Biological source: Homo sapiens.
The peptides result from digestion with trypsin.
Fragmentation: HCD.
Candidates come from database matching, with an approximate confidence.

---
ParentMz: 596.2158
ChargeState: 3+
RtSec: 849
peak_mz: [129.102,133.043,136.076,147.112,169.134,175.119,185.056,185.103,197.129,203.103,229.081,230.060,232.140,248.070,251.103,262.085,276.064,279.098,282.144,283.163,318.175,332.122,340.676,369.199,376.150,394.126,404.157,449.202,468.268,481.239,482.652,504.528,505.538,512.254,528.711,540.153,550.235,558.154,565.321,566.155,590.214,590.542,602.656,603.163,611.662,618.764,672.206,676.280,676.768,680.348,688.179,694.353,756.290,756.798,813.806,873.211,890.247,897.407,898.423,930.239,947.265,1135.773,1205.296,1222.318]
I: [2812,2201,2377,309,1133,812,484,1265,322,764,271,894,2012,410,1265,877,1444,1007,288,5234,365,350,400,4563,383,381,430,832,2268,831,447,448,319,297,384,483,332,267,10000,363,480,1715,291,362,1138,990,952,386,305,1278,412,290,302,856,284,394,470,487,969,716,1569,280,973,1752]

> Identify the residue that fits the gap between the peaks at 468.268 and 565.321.
They sit 97.053 apart, and that matches proline (P) (residue mass 97.053).

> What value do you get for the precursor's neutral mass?
In daltons, 1785.626, from (m/z − 1.00728) × 3.

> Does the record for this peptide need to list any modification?
Yes: carbamidomethylation on C1, carbamidomethylation on C3 and carbamidomethylation on C9.

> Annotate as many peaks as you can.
{"175.119": "y1 +R", "232.140": "y2 +G", "369.199": "y3 +H", "185.103": "y3^2+", "468.268": "y4 +V", "565.321": "y5 +P", "283.163": "y5^2+", "680.348": "y6 +D", "340.676": "y6^2+", "897.407": "y8 +GC(cam)", "449.202": "y8^2+", "550.235": "y10^2+ +SD", "618.764": "y11^2+ +H", "676.280": "y12^2+ +D", "756.290": "y13^2+ +C(cam)", "504.528": "y13^3+", "813.806": "y14^2+ +D", "276.064": "b2 +C(cam)D", "688.179": "b5 +C(cam)DH", "890.247": "b7 +SD", "947.265": "b8 +G", "1222.318": "b10 +C(cam)D", "611.662": "b10^2+", "602.656": "b10-18^2+", "133.043": "a1", "248.070": "a2", "590.214": "parent-18^3+", "590.542": "parent-17^3+", "169.134": "int. PV-28", "197.129": "int. PV", "603.163": "b10-18^2+ M+1"}

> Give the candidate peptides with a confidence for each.
  C(cam)DC(cam)DHSDGC(cam)DPVHGR, high